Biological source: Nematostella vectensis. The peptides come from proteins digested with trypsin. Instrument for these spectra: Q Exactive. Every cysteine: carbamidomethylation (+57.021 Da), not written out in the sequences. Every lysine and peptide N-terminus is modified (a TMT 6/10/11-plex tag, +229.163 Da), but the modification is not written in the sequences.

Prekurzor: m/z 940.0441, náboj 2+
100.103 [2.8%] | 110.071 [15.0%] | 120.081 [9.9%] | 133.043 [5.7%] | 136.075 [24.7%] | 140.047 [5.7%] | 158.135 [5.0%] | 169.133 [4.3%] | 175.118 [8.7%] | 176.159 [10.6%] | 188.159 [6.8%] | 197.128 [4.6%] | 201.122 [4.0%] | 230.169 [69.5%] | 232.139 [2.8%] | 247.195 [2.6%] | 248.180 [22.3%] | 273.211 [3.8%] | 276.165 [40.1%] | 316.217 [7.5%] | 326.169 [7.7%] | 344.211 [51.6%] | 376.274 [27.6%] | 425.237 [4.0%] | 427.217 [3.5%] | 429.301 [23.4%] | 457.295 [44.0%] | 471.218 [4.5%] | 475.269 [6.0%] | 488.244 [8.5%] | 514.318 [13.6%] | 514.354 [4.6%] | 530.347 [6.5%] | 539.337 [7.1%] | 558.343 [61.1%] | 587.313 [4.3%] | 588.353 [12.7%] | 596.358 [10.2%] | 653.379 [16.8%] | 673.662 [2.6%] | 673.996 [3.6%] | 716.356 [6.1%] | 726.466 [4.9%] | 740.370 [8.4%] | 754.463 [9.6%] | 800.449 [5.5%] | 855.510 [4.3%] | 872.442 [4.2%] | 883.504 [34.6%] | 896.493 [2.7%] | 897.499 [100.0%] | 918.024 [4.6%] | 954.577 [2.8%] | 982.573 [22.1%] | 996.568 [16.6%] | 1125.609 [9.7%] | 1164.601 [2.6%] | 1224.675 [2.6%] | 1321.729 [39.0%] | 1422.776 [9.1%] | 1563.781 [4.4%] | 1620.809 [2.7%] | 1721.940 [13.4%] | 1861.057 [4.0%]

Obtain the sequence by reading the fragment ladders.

For precursor m/z 940.0441 and charge 2+: neutral mass 1878.074 Da.

y series from the C-terminal end, starting value H2O + H+ (19.018):
y1 376.274: +357.256 = K(+229.16)
y2 539.337: +163.063 = Y
y3 596.358: +57.021 = G
y4 653.379: +57.021 = G
y5 800.449: +147.070 = F
y6 897.499: +97.050 = P
y7 996.568: +99.069 = V
y8 1125.609: +129.041 = E
y9 1224.675: +99.066 = V
y10 1321.729: +97.054 = P
y11 1422.776: +101.047 = T
Last y ion to whole peptide (MH+): 456.30 = a gap, perhaps A + R, or L/I + N, or Q + V, after taking off the terminal +229.16

The b series is read from the N-terminus and starts from a proton (1.007):
b1 344.211: +343.204 = N with the terminal +229.16
b2 457.295: +113.084 = L/I
b3 558.343: +101.048 = T
b5 754.463: +196.120 = a gap, perhaps P + V
b6 883.504: +129.041 = E
b7 982.573: +99.069 = V

Peptide match NITPVEVPFGGYK; calc. mass 1878.066 Da. The mass differences alone cannot distinguish L from I.

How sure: 99%
Peak labels: imm F (120.081) | imm Y (136.075) | internal PV-CO (169.133) | internal PV (197.128) | whole tag (230.169) | a(1) (316.217) | internal PVE (326.169) | b(1) (344.211) | y(1) (376.274) | internal PVEV (425.237) | internal TPVE (427.217) | a(2) (429.301) | b(2) (457.295) | a(3) (530.347) | y(2) (539.337) | b(3) (558.343) | y(3) (596.358) | y(4) (653.379) | a(5) (726.466) | b(5) (754.463) | y(5) (800.449) | a(6) (855.510) | b(6) (883.504) | y(6) (897.499) | a(7) (954.577) | b(7) (982.573) | y(7) (996.568) | y(8) (1125.609) | y(9) (1224.675) | y(10) (1321.729) | y(11) (1422.776)